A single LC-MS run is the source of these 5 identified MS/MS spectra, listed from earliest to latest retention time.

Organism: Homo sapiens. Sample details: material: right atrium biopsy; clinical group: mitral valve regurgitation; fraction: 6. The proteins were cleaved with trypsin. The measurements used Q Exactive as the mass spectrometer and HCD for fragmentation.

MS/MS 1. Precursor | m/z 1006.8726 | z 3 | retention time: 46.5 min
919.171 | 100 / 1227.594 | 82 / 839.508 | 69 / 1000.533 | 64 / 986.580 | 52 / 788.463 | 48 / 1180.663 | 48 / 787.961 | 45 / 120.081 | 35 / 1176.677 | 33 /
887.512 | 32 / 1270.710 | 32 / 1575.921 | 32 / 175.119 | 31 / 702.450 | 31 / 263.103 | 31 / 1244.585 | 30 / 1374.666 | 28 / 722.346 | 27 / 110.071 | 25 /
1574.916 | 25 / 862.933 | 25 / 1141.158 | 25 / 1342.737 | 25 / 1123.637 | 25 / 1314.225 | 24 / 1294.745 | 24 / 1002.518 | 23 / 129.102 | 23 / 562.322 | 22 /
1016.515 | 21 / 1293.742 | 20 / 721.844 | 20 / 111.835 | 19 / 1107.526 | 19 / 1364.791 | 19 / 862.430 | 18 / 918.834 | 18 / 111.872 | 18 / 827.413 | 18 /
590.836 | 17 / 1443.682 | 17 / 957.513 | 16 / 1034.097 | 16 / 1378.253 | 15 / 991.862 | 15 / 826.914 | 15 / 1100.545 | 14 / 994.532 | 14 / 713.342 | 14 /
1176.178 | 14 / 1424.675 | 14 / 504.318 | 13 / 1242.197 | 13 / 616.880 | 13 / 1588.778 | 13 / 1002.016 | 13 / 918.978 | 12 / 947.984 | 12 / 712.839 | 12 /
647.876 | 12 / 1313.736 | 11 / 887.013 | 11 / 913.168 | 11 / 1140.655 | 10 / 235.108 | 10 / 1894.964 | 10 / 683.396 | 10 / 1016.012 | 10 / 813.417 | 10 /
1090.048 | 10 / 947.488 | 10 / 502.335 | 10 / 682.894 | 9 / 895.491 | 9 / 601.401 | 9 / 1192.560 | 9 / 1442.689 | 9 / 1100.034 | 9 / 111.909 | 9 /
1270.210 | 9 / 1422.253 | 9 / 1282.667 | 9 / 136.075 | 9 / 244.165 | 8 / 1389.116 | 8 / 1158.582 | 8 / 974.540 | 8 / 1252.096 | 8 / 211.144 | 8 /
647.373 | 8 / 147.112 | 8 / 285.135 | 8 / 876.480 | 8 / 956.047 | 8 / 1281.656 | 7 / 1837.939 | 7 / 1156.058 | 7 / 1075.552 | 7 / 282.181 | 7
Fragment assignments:
  175.119 y1 +R
  502.335 y4 +TLL
  601.401 y5 +V
  702.450 y6 +T
  839.508 y7 +H
  986.580 y8 +F
  1123.637 y9 +H
  562.322 y9++
  1180.663 y10 +G
  590.836 y10++
  1293.742 y11 +L
  647.373 y11++
  1364.791 y12 +A
  682.894 y12++
  1574.916 y14 +PL
  787.961 y14++
  887.013 y16++ +PT
  1140.655 y20++
  1176.178 y21++ +A
  1270.210 y23++ +GM
  1313.736 y24++ +S
  918.834 y26+++ +AG
  263.103 b2 +FD
  1107.526 b11
  1244.585 b12 +H
  1442.689 b14 +PT
  721.844 b14++
  826.914 b16++ +PL
  862.430 b17++ +A
  918.978 b18++ +L
  947.488 b19++ +G
  1016.012 b20++ +H
  1424.675 b14-H2O
  712.839 b14-H2O++
  713.342 b14-NH3++
  235.108 a2
  1000.533 precursor-NH3+++
  211.144 PL internal
  282.181 PLA internal
  285.135 HF internal
  110.071 imm(H)
  120.081 imm(F)
  647.876 y11++ M+1
  683.396 y12++ M+1
  722.346 b14++ M+1
  788.463 y14++ M+1
  827.413 b16++ M+1
  862.933 b17++ M+1
  887.512 y16++ M+1
  919.171 y26+++ M+1
  947.984 b19++ M+1
  1016.515 b20++ M+1
  1141.158 y20++ M+1
  1176.677 y21++ M+1
  1270.710 y23++ M+1
  1294.745 y11 M+1
  1443.682 b14 M+1
  1575.921 y14 M+1
What it could be: {"FDAGSGMATIRHPTPLALGHFHTVTLLR with an M+2 precursor": 0.99}
Modifications: none | Precursor neutral mass: 3017.596 Da (M+2 peak)

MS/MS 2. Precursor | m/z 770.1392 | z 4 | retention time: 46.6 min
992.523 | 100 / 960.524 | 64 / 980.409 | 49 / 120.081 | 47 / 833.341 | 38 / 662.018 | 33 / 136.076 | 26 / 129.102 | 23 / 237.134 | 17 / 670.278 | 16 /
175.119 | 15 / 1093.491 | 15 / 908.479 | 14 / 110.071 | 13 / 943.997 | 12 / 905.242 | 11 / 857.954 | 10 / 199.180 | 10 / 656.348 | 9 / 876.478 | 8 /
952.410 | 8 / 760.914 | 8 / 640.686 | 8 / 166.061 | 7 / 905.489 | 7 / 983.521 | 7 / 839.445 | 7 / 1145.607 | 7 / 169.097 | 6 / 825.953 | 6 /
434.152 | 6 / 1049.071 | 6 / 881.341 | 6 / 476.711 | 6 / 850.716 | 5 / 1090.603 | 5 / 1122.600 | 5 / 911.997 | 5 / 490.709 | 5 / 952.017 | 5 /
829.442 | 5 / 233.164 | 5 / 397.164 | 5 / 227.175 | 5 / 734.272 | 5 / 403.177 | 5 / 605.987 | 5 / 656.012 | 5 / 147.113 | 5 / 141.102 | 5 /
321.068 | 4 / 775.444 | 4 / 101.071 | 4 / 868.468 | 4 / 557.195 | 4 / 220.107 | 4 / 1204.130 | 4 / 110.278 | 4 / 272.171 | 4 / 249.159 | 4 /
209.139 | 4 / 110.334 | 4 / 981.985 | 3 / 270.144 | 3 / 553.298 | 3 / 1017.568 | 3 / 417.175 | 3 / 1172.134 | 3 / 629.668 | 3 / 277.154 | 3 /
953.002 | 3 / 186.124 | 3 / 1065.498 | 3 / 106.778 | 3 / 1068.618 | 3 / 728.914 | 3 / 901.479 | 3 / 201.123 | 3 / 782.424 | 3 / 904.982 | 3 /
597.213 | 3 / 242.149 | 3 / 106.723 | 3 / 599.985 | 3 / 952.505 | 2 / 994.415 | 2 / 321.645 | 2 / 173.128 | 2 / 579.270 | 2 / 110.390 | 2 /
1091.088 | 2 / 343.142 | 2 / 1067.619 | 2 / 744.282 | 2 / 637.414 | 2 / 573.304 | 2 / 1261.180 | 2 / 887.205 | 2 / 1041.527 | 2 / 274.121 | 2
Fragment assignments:
  175.119 y1 +R
  839.445 y6
  760.914 y12++
  829.442 y13++ +H
  553.298 y13+++
  857.954 y14++ +G
  908.479 y15++ +T
  605.987 y15+++
  943.997 y16++ +A
  629.668 y16+++
  992.523 y17++ +P
  662.018 y17+++
  1049.071 y18++ +I
  1122.600 y19++ +F
  1204.130 y20++ +Y
  237.134 b2 +VH
  397.164 b3 +C[Carbamidomethyl]
  557.195 b4 +C[Carbamidomethyl]
  670.278 b5 +L
  833.341 b6 +Y
  417.175 b6++
  980.409 b7 +F
  490.709 b7++
  1093.491 b8 +I
  775.444 y6-CH4SO
  728.914 y12-CH4SO++
  825.953 y14-CH4SO++
  876.478 y15-CH4SO++
  911.997 y16-CH4SO++
  960.524 y17-CH4SO++
  983.521 y17-H2O++
  1090.603 y19-CH4SO++
  1172.134 y20-CH4SO++
  209.139 a2
  952.410 a7
  1065.498 a8
  141.102 PA-CO internal
  169.097 PA internal
  173.128 SL-CO internal
  201.123 SL internal
  249.159 LY-CO internal
  270.144 PAT internal
  274.121 C[Carbamidomethyl]L internal
  277.154 LY internal
  321.068 C[Carbamidomethyl]C[Carbamidomethyl] internal
  434.152 C[Carbamidomethyl]C[Carbamidomethyl]L internal
  597.213 C[Carbamidomethyl]C[Carbamidomethyl]LY internal
  110.071 imm(H)
  120.081 imm(F)
  136.076 imm(Y)
What it could be: {"VHC[Carbamidomethyl]C[Carbamidomethyl]LYFIPATGHSLRPLDIEFM[Oxidation]KR with an M+1 precursor": 0.99}
Modifications: carbamidomethylation on C3, carbamidomethylation on C4 and oxidation on M23 | Precursor neutral mass: 3076.528 Da (M+1 peak)

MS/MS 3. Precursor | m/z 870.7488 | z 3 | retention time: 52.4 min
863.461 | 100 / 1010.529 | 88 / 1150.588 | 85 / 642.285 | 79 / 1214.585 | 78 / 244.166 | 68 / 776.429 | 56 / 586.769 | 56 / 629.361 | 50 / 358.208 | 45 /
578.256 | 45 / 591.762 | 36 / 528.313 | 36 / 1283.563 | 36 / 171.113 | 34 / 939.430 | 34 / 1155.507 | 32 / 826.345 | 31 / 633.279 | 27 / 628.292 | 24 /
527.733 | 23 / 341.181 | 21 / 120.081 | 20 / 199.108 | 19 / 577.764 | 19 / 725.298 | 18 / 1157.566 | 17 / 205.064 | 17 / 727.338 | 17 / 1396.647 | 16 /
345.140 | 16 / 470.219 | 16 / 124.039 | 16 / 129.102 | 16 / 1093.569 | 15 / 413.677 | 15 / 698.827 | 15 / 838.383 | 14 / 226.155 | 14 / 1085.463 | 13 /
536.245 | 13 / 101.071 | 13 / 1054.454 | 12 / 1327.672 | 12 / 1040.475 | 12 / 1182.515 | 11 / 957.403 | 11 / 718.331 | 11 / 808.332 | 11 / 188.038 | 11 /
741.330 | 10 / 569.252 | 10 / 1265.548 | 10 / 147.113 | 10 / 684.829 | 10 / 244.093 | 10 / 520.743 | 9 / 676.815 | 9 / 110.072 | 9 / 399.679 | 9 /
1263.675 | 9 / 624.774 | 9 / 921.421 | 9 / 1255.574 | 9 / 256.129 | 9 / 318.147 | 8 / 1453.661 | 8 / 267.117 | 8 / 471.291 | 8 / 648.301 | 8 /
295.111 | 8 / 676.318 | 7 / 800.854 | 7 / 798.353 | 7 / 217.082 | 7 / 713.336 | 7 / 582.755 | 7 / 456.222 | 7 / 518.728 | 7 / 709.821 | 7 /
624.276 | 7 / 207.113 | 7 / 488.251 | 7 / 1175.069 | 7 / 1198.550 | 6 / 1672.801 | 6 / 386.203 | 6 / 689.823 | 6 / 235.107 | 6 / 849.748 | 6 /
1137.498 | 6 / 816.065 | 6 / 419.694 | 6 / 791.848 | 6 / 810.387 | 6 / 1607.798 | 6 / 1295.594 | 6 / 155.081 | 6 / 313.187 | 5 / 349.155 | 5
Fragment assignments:
  147.113 y1 +K
  244.166 y2 +P
  358.208 y3 +N
  471.291 y4 +L
  528.313 y5 +G
  629.361 y6 +T
  776.429 y7 +F
  863.461 y8 +S
  1010.529 y9 +F
  1157.566 y10 +M[Oxidation]
  1214.585 y11 +G
  1327.672 y12 +I
  199.108 b2 +TP
  256.129 b3 +G
  826.345 b7
  413.677 b7++
  939.430 b8 +I
  470.219 b8++
  1040.475 b9 +T
  520.743 b9++
  1155.507 b10 +D
  578.256 b10++
  1283.563 b11 +Q
  642.285 b11++
  1396.647 b12 +I
  698.827 b12++
  1453.661 b13 +G
  727.338 b13++
  800.854 b14++ +M[Oxidation]
  129.102 y1-H2O
  226.155 y2-H2O
  341.181 y3-NH3
  1093.569 y10-CH4SO
  1150.588 y11-CH4SO
  1263.675 y12-CH4SO
  1607.798 y15-CH4SO
  808.332 b7-H2O
  921.421 b8-H2O
  1137.498 b10-H2O
  569.252 b10-H2O++
  1265.548 b11-H2O
  633.279 b11-H2O++
  689.823 b12-H2O++
  718.331 b13-H2O++
  791.848 b14-H2O++
  171.113 a2
  798.353 a7
  1255.574 a11
  155.081 PG internal
  205.064 GM[Oxidation] internal
  207.113 FS-CO internal
  217.082 TD internal
  235.107 FS internal
  244.093 DQ internal
  267.117 M[Oxidation]F-CO internal
  295.111 M[Oxidation]F internal
  318.147 IGM[Oxidation] internal
  345.140 TDQ internal
  386.203 TGLN internal
  725.298 PGTW[Dioxidation]NH internal
  101.071 imm(Q)
  110.072 imm(H)
  120.081 imm(F)
What it could be: {"TPGTW[Dioxidation]NHITDQIGM[Oxidation]FSFTGLNPK": 0.85}
Modifications: dioxidation on W5 and oxidation on M14 | Precursor neutral mass: 2609.225 Da

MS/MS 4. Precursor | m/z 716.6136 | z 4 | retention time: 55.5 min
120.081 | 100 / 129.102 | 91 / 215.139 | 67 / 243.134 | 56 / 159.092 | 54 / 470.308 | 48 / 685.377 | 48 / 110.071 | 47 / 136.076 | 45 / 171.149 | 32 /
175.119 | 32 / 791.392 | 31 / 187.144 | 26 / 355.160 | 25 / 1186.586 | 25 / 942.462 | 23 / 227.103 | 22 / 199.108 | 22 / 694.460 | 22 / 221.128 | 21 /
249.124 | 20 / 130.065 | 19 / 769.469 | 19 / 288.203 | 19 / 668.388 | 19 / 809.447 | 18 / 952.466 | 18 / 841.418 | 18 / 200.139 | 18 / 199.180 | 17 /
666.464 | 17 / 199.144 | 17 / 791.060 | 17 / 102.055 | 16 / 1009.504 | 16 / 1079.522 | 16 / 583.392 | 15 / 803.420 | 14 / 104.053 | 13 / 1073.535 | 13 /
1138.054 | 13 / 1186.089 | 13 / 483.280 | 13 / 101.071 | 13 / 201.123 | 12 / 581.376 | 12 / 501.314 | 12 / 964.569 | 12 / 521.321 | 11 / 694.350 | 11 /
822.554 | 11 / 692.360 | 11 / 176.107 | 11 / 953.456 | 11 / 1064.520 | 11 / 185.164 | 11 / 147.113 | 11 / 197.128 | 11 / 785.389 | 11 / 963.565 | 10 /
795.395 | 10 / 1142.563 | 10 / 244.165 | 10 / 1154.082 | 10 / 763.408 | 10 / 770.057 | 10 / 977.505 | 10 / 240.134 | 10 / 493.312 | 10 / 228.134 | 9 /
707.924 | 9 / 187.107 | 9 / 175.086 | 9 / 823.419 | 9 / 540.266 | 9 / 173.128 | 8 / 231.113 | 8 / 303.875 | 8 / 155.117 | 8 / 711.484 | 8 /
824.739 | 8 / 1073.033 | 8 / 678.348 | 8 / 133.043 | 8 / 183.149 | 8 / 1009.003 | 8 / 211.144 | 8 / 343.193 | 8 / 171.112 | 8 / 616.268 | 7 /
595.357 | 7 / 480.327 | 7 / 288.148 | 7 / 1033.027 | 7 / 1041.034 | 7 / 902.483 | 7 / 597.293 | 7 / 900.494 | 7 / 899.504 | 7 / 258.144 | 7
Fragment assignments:
  147.113 y1 +K
  244.165 y2 +P
  501.314 y4 +RT
  763.408 y6 +FD
  823.419 y13++
  952.466 y15++ +EE
  1009.003 y16++ +I
  1073.033 y17++ +Q
  1186.089 y19++ +PE
  791.060 y19+++
  824.739 y20+++ +T
  243.134 b2 +IE
  129.102 y1-H2O
  1041.034 y17-CH4SO++
  1064.520 y17-NH3++
  1154.082 y19-CH4SO++
  215.139 a2
  355.160 PEQ internal
  101.071 imm(Q)
  102.055 imm(E)
  104.053 imm(M)
  120.081 imm(F)
  791.392 y19+++ M+1
  1009.504 y16++ M+1
  1073.535 y17++ M+1
  1186.586 y19++ M+1
What it could be: {"IEFTPEQIEEFKEAFM[Oxidation]LFDRTPK with an M+2 precursor": 0.85}
Modifications: oxidation on M16 | Precursor neutral mass: 2862.425 Da (M+2 peak)

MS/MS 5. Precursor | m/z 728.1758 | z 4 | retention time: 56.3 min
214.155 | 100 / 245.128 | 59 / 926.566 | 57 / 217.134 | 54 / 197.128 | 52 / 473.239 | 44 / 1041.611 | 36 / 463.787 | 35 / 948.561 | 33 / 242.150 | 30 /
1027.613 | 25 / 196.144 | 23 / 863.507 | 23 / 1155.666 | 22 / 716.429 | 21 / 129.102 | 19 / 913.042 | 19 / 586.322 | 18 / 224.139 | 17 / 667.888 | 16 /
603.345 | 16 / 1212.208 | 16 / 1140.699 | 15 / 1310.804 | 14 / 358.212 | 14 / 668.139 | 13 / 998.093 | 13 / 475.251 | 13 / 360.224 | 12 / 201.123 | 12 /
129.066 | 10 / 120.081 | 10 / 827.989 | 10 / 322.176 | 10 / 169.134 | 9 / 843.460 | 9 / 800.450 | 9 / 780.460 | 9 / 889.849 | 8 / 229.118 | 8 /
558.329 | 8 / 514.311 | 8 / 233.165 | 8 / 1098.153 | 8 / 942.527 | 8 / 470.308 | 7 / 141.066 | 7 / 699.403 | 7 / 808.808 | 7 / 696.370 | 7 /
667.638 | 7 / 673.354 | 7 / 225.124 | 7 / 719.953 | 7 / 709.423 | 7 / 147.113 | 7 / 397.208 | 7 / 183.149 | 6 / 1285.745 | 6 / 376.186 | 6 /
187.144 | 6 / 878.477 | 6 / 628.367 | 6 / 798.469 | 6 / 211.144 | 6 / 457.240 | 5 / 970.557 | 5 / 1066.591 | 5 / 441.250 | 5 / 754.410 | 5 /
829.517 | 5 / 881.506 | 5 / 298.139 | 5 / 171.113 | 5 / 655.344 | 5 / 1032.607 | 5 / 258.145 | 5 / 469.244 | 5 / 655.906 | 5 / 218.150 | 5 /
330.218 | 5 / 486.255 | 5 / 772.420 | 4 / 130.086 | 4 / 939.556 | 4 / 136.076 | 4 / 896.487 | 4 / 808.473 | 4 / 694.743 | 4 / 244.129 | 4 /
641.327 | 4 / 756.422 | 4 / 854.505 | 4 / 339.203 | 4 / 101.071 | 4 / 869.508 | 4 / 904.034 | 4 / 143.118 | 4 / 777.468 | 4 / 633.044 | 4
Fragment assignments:
  147.113 y1 +K
  218.150 y2 +A
  360.224 y4 +AA
  475.251 y5 +D
  603.345 y6 +K
  716.429 y7 +I
  829.517 y8 +I
  926.566 y9 +P
  463.787 y9++
  1027.613 y10 +T
  514.311 y10++
  1140.699 y11 +L
  1310.804 y13 +GL
  655.906 y13++
  719.953 y14++ +K
  777.468 y15++ +D
  827.989 y16++ +T
  863.507 y17++ +A
  913.042 y18++ +V
  948.561 y19++ +A
  998.093 y20++ +V
  1041.611 y21++ +S
  694.743 y21+++
  1098.153 y22++ +I
  1155.666 y23++ +D
  1212.208 y24++ +I
  808.473 y24+++
  1285.745 y25++ +F
  889.849 y26+++ +P
  667.638 y26++++
  242.150 b2 +QL
  339.203 b3 +P
  129.102 y1-H2O
  130.086 y1-NH3
  201.123 y2-NH3
  457.240 y5-H2O
  586.322 y6-NH3
  699.403 y7-NH3
  854.505 y17-H2O++
  904.034 y18-H2O++
  939.556 y19-H2O++
  1032.607 y21-H2O++
  224.139 b2-H2O
  225.124 b2-NH3
  322.176 b3-NH3
  469.244 b4-NH3
  696.370 b6-H2O
  896.487 b8-H2O
  1066.591 b10-H2O
  101.071 a1
  214.155 a2
  143.118 VA-CO internal
  171.113 VA internal
  183.149 LP-CO internal
  211.144 LP internal
  217.134 PF-CO internal
  229.118 ID internal
  244.129 DK internal
  245.128 PF internal
  258.145 SVA internal
  358.212 LPF internal
  376.186 FID internal
  473.239 PFID internal
  673.354 PFIDIS internal
  120.081 imm(F)
  667.888 y26++++ M+1
  668.139 y26++++ M+2
  808.808 y24+++ M+1
What it could be: {"QLPFIDISVAVATDKGLLTPIIKDAAAK with an M+1 precursor": 0.99}
Modifications: none | Precursor neutral mass: 2908.674 Da (M+1 peak)